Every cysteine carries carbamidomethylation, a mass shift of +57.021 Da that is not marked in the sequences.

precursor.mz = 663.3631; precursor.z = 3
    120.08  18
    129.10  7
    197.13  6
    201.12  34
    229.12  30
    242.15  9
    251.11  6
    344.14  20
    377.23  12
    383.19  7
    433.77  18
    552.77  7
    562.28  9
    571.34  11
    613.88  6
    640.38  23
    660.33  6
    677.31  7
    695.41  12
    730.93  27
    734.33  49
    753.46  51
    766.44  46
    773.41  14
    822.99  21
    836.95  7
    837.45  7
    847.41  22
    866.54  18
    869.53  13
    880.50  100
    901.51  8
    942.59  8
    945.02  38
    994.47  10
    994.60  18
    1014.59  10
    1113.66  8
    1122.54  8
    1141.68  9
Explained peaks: 120.08 immonium F; 129.10 y1-H2O; 377.23 b7++; 433.77 b8++; 552.77 y10-H2O++; 562.28 y5; 571.34 b10++; 640.38 b6; 677.31 y6; 734.33 y7; 753.46 b7; 847.41 y8; 866.54 b8; 994.60 b9; 1122.54 y10; 1141.68 b10
Candidate peptides:
#1 RAIDLALLQFLGDGETQK | 90%
Mods: none
Chemical formula: C88H146N24O28
Matched intensity: 39%
Residues the ladder does not order: R1-A6, G14-K18

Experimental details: Sample details: run type: standard. Fragmentation | HCD. No biological sample was used; the peptides were synthesised.